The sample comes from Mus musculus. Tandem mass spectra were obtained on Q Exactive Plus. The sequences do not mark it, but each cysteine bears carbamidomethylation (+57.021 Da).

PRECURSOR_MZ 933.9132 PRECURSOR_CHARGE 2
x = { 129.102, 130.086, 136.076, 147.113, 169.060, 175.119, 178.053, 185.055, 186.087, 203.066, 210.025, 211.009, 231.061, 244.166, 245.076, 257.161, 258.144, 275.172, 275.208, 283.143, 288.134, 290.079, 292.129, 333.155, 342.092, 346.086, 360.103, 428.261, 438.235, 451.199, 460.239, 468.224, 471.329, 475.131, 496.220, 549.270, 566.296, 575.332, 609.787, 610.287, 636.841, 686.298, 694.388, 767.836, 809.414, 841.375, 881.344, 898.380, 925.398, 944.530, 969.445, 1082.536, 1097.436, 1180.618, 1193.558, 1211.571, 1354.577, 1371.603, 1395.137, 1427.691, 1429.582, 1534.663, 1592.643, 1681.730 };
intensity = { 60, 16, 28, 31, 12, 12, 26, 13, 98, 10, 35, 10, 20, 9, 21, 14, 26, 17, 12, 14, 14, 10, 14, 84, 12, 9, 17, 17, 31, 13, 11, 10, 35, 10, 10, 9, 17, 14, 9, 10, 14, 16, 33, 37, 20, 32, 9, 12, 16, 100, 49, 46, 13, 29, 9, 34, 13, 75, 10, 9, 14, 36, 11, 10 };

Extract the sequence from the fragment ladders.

For the precursor at m/z 933.9132 in charge state 2+, the neutral mass is 1865.812 Da.

y ladder (C-terminus first), start = water + proton (19.018):
y1 147.113: +128.095 = K
y2 275.172: +128.059 = Q
y3 438.235: +163.063 = Y
y4 566.296: +128.061 = Q
y5 694.388: +128.092 = K
y6 809.414: +115.026 = D
y7 969.445: +160.031 = C(+57.02)
y8 1082.536: +113.091 = L/I
y9 1211.571: +129.035 = E
y10 1371.603: +160.032 = C(+57.02)
y11 1534.663: +163.060 = Y
y12 1681.730: +147.067 = F
Mass difference, last y ion to MH+: 185.09 = a mass that would fit A + N, or G + Q

The b ions, taken from the N-terminus, build up from a proton (1.007):
b2 186.087: +185.080 = a mass that would fit A + N, or G + Q
b3 333.155: +147.068 = F
b4 496.220: +163.065 = Y
b 898.380: +402.160 = a stretch of undetermined residues
b 1429.582: +531.202 = a stretch of undetermined residues
b 1592.643: +163.061 = Y
Whole peptide (MH+, less water) minus the last b ion: 256.17 = a mass that would fit K + Q

Reading, N- to C-terminus: {185.080}FYCELCDKQYQK (unresolved stretches are given as masses). I and L are not distinguished.

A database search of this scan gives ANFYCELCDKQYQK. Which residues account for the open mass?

AN accounts for the 185.080 gap (calc. 185.080).
Total: 1865.808 Da calculated, 1865.812 Da from the precursor.

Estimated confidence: 0.99
Fragment assignments: 147.113: y1, 275.172: y2, 438.235: y3, 566.296: y4, 694.388: y5, 809.414: y6, 969.445: y7, 1082.536: y8, 1211.571: y9, 1371.603: y10, 686.298: y10²⁺, 1534.663: y11, 767.836: y11²⁺, 1681.730: y12, 841.375: y12²⁺, 186.087: b2, 333.155: b3, 496.220: b4, 898.380: b7, 1429.582: b11, 1592.643: b12, 129.102: y1-H2O, 130.086: y1-NH3, 257.161: y2-H2O, 258.144: y2-NH3, 549.270: y4-NH3, 1193.558: y9-H2O, 1354.577: y10-NH3, 169.060: b2-NH3, 881.344: b7-NH3, 468.224: a4, 925.398: p-NH3²⁺, 290.079: int(CE), 292.129: int(QY), 136.076: imm. Y